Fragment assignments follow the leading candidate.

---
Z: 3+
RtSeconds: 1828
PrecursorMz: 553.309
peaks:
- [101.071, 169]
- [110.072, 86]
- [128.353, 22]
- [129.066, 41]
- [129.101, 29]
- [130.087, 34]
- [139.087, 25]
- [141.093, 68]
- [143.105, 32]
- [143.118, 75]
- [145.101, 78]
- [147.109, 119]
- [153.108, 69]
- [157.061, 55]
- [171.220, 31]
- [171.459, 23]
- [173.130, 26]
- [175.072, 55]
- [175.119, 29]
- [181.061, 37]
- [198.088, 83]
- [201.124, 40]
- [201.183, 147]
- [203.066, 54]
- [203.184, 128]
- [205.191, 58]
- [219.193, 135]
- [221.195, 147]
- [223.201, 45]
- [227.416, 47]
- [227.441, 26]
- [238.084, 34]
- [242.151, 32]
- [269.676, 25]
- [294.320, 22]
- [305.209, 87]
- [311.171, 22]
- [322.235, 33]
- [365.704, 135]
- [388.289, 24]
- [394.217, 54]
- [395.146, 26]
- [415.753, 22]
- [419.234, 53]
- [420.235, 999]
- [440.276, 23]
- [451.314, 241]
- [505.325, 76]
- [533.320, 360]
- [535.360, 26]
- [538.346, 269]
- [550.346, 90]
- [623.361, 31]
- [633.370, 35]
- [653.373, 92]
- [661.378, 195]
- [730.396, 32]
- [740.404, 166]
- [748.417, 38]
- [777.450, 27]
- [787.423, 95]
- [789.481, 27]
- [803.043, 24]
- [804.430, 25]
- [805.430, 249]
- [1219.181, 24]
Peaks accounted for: [(101.07, "imm(Q)"), (175.07, "int(SD-CO)"), (201.12, "int(LS)"), (203.07, "int(SD)"), (269.68, "y2++"), (305.21, "tag ion"), (420.24, "b1"), (451.31, "y1"), (505.33, "a2"), (533.32, "b2"), (538.35, "y2"), (653.37, "y3"), (661.38, "b3"), (730.40, "b4-H2O"), (740.40, "y4"), (787.42, "b5-H2O"), (805.43, "b5")]
Assignment: (+304.21)-DIQSGLSDSK(+304.21)
Chance of being right: 0.99
Elemental formula: C56[13C]14H120N18[15N]2O25
Theoretical neutral mass: 1656.9144 Da

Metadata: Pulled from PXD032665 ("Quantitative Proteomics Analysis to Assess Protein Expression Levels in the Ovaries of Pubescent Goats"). The sample analysed here came from Capra hircus. Conditions of this sample: strain: Anhui white goat; material: ovary; itraq mix: prepubertal and pubertal ovaries. Digestion was done with trypsin. MS used: Q Exactive HF.